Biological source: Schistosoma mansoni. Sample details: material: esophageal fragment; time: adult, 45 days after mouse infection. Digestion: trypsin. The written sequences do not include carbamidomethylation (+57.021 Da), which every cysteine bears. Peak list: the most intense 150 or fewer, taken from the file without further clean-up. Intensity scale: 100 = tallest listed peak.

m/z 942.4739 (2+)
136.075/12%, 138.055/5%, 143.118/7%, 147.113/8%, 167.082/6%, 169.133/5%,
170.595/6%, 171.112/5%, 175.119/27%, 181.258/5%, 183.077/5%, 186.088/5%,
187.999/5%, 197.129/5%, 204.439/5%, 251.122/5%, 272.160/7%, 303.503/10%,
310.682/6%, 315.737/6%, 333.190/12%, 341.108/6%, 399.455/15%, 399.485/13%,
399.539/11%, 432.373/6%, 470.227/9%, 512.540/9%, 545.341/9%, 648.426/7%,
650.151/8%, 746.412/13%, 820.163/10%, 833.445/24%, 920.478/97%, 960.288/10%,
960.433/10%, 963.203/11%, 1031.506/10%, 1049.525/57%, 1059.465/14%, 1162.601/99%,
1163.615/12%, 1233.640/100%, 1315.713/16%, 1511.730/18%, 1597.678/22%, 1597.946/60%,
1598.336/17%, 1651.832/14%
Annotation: 175.119 is y1 +R; 333.190 is y3 +GT; 545.341 is y5 +IV; 746.412 is y8 +GGS; 833.445 is y9 +S; 920.478 is y10 +S; 1049.525 is y11 +E; 1162.601 is y12 +L; 1233.640 is y13 +A; 1511.730 is y15 +DY; 272.160 is b3 +TGL; 1031.506 is y11-H2O; 470.227 is b5-H2O; 143.118 is GL-CO internal; 171.112 is GL internal; 136.075 is immonium Y
Plausible peptides:
1) TGLTDYALESSGGSIVGTR | 99%
Formula: C79H130N22O31 | Error: +3.2 ppm | Matched intensity: 59% | Backbone bonds with an ion: 11 of 18 | Precursor neutral mass: 1882.933 Da | Stretches of unproven order: T1-L3, D5-Y6, G12-S14, I15-V16, G17-T18